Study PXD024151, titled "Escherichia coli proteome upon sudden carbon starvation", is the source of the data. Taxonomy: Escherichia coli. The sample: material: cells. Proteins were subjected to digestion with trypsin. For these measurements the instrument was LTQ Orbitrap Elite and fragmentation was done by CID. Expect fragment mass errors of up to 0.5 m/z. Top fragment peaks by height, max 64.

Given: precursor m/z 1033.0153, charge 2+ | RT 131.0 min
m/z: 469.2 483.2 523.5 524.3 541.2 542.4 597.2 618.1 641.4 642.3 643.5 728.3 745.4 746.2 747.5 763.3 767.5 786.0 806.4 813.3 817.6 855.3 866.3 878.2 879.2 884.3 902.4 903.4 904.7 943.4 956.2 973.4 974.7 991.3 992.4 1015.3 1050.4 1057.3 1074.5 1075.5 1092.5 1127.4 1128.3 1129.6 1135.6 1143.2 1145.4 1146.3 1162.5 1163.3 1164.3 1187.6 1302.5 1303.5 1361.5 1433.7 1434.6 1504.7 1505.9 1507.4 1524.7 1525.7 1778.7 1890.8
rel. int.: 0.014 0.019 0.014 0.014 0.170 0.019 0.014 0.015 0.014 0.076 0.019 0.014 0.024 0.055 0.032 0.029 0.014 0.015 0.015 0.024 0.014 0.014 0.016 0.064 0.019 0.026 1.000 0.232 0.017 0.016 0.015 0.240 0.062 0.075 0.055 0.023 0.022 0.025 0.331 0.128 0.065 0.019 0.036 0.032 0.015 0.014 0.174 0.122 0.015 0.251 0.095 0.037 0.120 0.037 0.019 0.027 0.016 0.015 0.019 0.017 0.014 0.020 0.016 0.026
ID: MSNLDAMDITAPYTPGVLR (secure, 99%)
Precursor mass error: +6.8 ppm
Organism: Escherichia coli
Observed mass: 2064.016 Da
Order not shown by the fragments: M1-A6, P12-Y13, P15-L18
Fragment ions: y5 = 541.2, y5 iso1 = 542.4, y6 = 642.3, y6 iso1 = 643.5, b7-H2O = 745.4, b7-NH3 = 746.2, b7 = 763.3, b8 = 878.2, b8 iso1 = 879.2, y8-H2O = 884.3, y8 = 902.4, y8 iso1 = 903.4, y9 = 973.4, b9 = 991.3, b9 iso1 = 992.4, y10 = 1074.5, y10 iso1 = 1075.5, b10 = 1092.5, b11-H2O = 1145.4, b11-H2O iso1 = 1146.3, b11 = 1163.3, b11 iso1 = 1164.3, y11 = 1187.6, y12 = 1302.5, y12 iso1 = 1303.5, y13 = 1433.7, y13 iso1 = 1434.6, b18 = 1890.8